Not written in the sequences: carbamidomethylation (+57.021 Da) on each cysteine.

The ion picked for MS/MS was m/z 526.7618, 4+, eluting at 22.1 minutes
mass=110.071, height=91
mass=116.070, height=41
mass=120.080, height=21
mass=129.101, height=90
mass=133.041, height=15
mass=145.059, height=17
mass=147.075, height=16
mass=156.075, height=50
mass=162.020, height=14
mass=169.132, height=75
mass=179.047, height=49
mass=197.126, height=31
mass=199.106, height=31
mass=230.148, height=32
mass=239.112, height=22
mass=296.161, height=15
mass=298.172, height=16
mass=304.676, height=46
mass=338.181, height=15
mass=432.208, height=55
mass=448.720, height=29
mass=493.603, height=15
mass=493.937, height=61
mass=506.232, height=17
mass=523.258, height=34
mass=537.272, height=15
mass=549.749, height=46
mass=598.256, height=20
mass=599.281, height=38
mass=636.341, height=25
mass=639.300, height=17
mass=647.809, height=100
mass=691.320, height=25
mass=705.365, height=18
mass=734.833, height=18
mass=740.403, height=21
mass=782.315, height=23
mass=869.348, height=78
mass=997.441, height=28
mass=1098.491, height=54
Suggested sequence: VTHQGLSSPVTKSFNRGEC (confidence 99%)
Calculated mass: 2103.0167 Da
Bonds covered: 11 of 18
Order not shown by the fragments: V1-H3, Q4-G5, F14-E18
What each peak is:
mass=110.071, height=91 = immonium H
mass=116.070, height=41 = none
mass=120.080, height=21 = immonium F
mass=129.101, height=90 = none
mass=133.041, height=15 = immonium C(cam)
mass=145.059, height=17 = none
mass=147.075, height=16 = none
mass=156.075, height=50 = none
mass=162.020, height=14 = none
mass=169.132, height=75 = internal PV-CO
mass=179.047, height=49 = y1
mass=197.126, height=31 = internal PV
mass=199.106, height=31 = none
mass=230.148, height=32 = internal TK
mass=239.112, height=22 = internal TH
mass=296.161, height=15 = none
mass=298.172, height=16 = internal PVT
mass=304.676, height=46 = none
mass=338.181, height=15 = b3
mass=432.208, height=55 = y11 3+
mass=448.720, height=29 = none
mass=493.603, height=15 = none
mass=493.937, height=61 = none
mass=506.232, height=17 = b5-NH3
mass=523.258, height=34 = b5
mass=537.272, height=15 = none
mass=549.749, height=46 = y9 2+
mass=598.256, height=20 = none
mass=599.281, height=38 = y10 2+
mass=636.341, height=25 = b6
mass=639.300, height=17 = y11-NH3 2+
mass=647.809, height=100 = y11 2+
mass=691.320, height=25 = y12 2+
mass=705.365, height=18 = b7-H2O
mass=734.833, height=18 = y13 2+
mass=740.403, height=21 = none
mass=782.315, height=23 = y6
mass=869.348, height=78 = y7
mass=997.441, height=28 = y8
mass=1098.491, height=54 = y9

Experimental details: The sample was obtained from Homo sapiens. Recorded for this sample: material: urine; clinical group: healthy; extract: endogenous peptide fraction (ultrafiltrate); fraction: fraction 7-9; method: LC-MS/MS, Q Exactive. Fragmentation was carried out by HCD.